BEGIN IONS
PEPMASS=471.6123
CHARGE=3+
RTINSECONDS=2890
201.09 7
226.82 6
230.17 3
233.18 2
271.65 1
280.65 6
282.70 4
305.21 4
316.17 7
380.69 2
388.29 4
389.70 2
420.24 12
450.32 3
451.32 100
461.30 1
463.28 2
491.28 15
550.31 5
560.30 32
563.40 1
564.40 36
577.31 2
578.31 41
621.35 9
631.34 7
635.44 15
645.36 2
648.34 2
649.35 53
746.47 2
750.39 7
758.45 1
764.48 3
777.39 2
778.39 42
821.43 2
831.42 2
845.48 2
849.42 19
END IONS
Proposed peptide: (tmtpro)-DASAEALK(tmtpro)
Est. probability: 99%
Not ruled out: none
Elemental formula: C49[13C]14H107N11[15N]4O20
Calculated monoisotopic mass: 1411.8168 Da
Mass error: -1.2 ppm
Share of listed intensity explained: 89%
Cleavages seen: 7 of 7
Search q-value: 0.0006
Source protein: Bifunctional protein GlmU (glmU, Q6MHV9)
Position in protein: 153-160
Taxon: Bdellovibrio bacteriovorus
Identified fragments:
201.09 → AE internal
282.70 → y2^2
305.21 → whole tag
420.24 → b1
451.32 → y1
463.28 → a2
491.28 → b2
550.31 → a3
560.30 → b3-H2O
564.40 → y2
578.31 → b3
621.35 → a4
631.34 → b4-H2O
635.44 → y3
649.35 → b4
746.47 → y4-H2O
750.39 → a5
764.48 → y4
778.39 → b5
821.43 → a6
831.42 → b6-H2O
849.42 → b6

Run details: Sample: Bdellovibrio bacteriovorus HD100. The sample: strain: HD100 and K-12 MG1655; material: cell pellet; genotype: wild type; medium: Ca/HEPES buffer. The digesting enzyme was trypsin. Acquisition instrument: Orbitrap Fusion Lumos.